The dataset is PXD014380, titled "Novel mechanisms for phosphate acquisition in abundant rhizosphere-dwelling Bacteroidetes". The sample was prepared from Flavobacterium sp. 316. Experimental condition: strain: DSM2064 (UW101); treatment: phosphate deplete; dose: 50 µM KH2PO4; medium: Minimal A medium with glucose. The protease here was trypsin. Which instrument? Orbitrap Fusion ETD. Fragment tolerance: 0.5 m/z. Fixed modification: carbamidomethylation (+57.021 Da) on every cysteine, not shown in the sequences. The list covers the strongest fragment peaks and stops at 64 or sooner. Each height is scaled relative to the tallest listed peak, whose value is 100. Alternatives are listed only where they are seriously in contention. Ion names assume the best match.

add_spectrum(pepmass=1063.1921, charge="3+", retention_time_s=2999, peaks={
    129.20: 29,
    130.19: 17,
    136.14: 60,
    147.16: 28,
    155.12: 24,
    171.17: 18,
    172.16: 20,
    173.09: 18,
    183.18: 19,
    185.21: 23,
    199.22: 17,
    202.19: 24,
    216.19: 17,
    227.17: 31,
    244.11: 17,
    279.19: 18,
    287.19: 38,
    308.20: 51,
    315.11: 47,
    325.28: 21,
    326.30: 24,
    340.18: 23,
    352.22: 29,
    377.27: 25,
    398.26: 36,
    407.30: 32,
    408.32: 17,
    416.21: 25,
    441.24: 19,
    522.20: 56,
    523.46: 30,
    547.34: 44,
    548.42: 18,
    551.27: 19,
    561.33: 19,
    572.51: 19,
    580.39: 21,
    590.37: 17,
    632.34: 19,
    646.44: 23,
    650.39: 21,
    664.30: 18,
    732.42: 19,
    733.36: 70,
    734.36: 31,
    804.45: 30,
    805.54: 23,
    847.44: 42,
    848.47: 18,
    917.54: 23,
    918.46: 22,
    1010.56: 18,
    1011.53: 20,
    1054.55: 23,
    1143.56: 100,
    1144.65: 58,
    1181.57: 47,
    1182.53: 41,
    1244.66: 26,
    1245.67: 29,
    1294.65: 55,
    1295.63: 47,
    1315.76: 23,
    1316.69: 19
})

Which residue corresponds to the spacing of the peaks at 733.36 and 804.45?
Peak-to-peak difference 71.09; matches alanine (A), residue mass 71.04.

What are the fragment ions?
y1 +K (147.16); y3 +TE (377.27); y5 +GL (547.34); y6 +V (646.44); y7 +S (733.36); y8 +A (804.45); y9 +I (917.54); y11 +PE (1143.56); y11^2 (572.51); y12 +T (1244.66); y13 +A (1315.76); b2 +GL (171.17); b3 +H (308.20); b4 +V (407.30); b12 (1294.65); y1-H2O (129.20); immonium Y (136.14); y5 iso1 (548.42); y7 iso1 (734.36); y11 iso1 (1144.65); b12 iso1 (1295.63); y13 iso1 (1316.69)

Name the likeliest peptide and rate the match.
* GLHVEPIDYGNVPGCTYATPEIASVGLTEK	confident, 99%

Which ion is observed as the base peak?
The ion y11 gives the peak at m/z 1143.56; it corresponds to the last 11 residues (PEIASVGLTEK), charge 1+.

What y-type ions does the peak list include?
y1, y3, y5, y6, y7, y8, y9, y11, y12 and y13.